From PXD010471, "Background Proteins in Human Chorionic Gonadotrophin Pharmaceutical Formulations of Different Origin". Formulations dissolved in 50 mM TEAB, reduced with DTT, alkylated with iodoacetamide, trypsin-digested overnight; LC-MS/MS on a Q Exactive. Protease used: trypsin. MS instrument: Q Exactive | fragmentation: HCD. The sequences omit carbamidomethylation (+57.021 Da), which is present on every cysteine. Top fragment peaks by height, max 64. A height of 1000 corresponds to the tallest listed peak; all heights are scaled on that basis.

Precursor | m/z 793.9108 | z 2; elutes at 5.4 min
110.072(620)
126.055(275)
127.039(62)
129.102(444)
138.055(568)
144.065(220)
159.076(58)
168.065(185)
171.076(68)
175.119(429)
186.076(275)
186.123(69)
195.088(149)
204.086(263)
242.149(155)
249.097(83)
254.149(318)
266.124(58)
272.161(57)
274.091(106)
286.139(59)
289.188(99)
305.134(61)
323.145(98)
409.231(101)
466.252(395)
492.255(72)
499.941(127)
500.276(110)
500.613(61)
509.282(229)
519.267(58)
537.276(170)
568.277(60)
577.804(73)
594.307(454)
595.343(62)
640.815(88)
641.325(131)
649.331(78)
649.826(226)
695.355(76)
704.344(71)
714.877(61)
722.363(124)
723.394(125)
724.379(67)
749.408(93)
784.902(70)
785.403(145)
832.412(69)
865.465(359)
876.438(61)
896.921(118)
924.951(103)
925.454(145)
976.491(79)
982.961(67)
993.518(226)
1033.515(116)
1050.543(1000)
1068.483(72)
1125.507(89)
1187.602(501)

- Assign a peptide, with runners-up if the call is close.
  * ASLQHGQAAEKGPHR (high)

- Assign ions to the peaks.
  H immonium at 110.072; b2 at 159.076; y1 at 175.119; int KG at 186.123; int HG at 195.088; int LQ at 242.149; b3-H2O at 254.149; int QH at 266.124; b3 at 272.161; int QHG at 323.145; y3 at 409.231; y4 at 466.252; a5 at 509.282; b5-H2O at 519.267; b5 at 537.276; y12-H2O++ at 649.331; y12-NH3++ at 649.826; b7-H2O at 704.344; y13++ at 714.877; b7 at 722.363; y6 at 723.394; precursor-H2O++ at 784.902; precursor-NH3++ at 785.403; y8 at 865.465; y9-NH3 at 976.491; y9 at 993.518; y10-NH3 at 1033.515; y10 at 1050.543; y11 at 1187.602

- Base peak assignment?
  At m/z 1050.543: y10, corresponding to the last 10 residues (GQAAEKGPHR), charge 1+.

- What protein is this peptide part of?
  Golgi-associated kinase 1B (GASK1B, Q6UWH4), residues 58 to 72.